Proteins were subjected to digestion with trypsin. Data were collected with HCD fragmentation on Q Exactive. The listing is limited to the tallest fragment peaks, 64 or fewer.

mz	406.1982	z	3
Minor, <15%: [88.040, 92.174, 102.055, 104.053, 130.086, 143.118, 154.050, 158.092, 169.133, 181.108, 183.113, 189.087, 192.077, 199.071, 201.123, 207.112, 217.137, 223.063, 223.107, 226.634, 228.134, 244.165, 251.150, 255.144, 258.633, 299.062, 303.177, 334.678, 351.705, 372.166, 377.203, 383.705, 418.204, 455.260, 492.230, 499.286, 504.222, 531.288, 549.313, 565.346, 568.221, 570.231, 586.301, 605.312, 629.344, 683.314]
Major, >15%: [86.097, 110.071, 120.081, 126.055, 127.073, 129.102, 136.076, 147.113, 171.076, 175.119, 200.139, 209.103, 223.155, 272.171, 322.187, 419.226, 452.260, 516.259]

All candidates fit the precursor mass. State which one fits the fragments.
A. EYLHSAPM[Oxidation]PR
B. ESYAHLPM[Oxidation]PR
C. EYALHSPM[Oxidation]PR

B fits best.

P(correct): 0.99
Identified fragments: 175.119 y1 | 272.171 y2 | 516.259 y4 | 258.633 y4^2+ | 629.344 y5 | 383.705 y6^2+ | 419.226 y7^2+ | 158.092 y1-NH3 | 255.144 y2-NH3 | 452.260 y4-CH4SO | 226.634 y4-CH4SO^2+ | 565.346 y5-CH4SO | 351.705 y6-CH4SO^2+ | 199.071 b2-H2O | 570.231 b5-H2O | 683.314 b6-H2O | 102.055 a1 | 189.087 a2 | 181.108 int(AH-CO) | 209.103 int(AH) | 223.155 int(HL-CO) | 251.150 int(HL) | 322.187 int(AHL) | 372.166 int(YAH) | 86.097 immonium L/I | 104.053 immonium M | 110.071 immonium H | 136.076 immonium Y
Likely co-fragmented peptide: KAEAVLLDTEK (3+), giving 147.113 y1 | 200.139 b2 | 377.203 y3 | 492.230 y4 | 499.286 b5 | 605.312 y5